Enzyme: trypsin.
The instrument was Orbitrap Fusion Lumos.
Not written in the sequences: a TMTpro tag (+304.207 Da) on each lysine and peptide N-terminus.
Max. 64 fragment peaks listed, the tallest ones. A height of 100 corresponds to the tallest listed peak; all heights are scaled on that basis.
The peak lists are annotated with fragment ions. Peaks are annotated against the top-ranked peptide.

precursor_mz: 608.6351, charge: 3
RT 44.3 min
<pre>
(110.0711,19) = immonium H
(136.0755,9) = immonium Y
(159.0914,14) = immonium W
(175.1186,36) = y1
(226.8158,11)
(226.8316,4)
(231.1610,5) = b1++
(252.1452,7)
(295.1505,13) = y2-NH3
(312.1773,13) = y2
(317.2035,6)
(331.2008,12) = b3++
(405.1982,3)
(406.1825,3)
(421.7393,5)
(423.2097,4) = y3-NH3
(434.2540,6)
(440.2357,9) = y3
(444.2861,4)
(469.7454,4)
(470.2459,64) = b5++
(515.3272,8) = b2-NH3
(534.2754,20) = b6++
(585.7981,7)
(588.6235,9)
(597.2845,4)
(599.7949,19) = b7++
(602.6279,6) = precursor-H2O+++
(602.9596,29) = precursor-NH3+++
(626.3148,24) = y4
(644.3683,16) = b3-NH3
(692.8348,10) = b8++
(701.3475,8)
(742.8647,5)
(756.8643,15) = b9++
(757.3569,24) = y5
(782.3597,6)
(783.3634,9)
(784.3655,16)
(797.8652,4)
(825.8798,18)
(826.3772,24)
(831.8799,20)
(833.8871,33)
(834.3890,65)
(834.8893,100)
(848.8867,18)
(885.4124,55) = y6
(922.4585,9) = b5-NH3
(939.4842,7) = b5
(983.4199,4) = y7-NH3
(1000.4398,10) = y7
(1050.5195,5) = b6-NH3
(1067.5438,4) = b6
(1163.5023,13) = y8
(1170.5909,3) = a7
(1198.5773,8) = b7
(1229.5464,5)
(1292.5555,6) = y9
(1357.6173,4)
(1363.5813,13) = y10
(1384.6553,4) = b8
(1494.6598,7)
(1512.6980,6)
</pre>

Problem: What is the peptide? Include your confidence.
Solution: RAEYDQMWQHR (very strong)

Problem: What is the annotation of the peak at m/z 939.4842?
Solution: m/z 939.4842 is due to b5, that is, the first 5 residues (RAEYD), charge 1+.

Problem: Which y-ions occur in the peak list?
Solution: y1, y2, y3, y4, y5, y6, y7, y8, y9 and y10.

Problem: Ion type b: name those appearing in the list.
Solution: b1, b3, b5, b6, b7, b8 and b9.

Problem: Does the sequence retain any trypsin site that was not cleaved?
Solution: The missed-cleavage count is 1, with no cut after R1.